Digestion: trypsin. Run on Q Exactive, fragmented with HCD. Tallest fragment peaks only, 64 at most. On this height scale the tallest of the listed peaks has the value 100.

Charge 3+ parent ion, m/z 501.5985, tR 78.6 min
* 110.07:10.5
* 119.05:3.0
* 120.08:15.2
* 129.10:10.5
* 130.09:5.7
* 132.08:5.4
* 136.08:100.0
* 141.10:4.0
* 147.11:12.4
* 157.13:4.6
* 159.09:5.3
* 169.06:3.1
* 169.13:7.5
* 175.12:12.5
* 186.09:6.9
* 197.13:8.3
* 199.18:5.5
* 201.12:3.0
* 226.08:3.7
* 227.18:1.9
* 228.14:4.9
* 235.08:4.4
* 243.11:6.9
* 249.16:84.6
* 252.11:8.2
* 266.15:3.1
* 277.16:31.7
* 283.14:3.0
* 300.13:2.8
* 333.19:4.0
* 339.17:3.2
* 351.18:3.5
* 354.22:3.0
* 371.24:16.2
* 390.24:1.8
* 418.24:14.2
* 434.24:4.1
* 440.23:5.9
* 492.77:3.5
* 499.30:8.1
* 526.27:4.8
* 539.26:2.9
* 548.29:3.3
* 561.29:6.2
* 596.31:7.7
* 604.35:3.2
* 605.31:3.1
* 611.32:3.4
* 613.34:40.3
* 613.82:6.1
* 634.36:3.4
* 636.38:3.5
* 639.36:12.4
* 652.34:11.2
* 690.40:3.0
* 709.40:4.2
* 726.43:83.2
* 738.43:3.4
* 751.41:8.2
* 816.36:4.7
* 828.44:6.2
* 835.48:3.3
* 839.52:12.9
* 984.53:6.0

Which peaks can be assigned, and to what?
| m/z | ion |
|---|---|
| 147.11 | y1 |
| 333.19 | y2 |
| 434.24 | y3 |
| 604.35 | y5 |
| 828.44 | y7 |
| 984.53 | y9 |
| 492.77 | y9²⁺ |
| 613.82 | y11²⁺ |
| 277.16 | b2 |
| 129.10 | y1-H2O |
| 130.09 | y1-NH3 |
| 548.29 | y10-NH3²⁺ |
| 605.31 | y11-NH3²⁺ |
| 526.27 | b10-H2O²⁺ |
| 249.16 | a2 |
| 186.09 | internal-QG |
| 201.12 | internal-VT |
| 228.14 | internal-IN |
| 243.11 | internal-NQ |
| 300.13 | internal-NQG |
| 110.07 | H immonium |
| 136.08 | Y immonium |
| 159.09 | W immonium |

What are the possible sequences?
* YINQGVSHAVTWK [99%]

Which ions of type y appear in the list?
y1, y2, y3, y5, y7, y9 and y11.

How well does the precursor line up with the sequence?
The calculated m/z is 501.5965, so the error is +3.9 ppm.

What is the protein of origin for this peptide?
Importin 7 (IPO7, A0A8V0ZGU8, Gallus gallus), residues 328 to 340.

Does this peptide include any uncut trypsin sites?
Zero missed sites.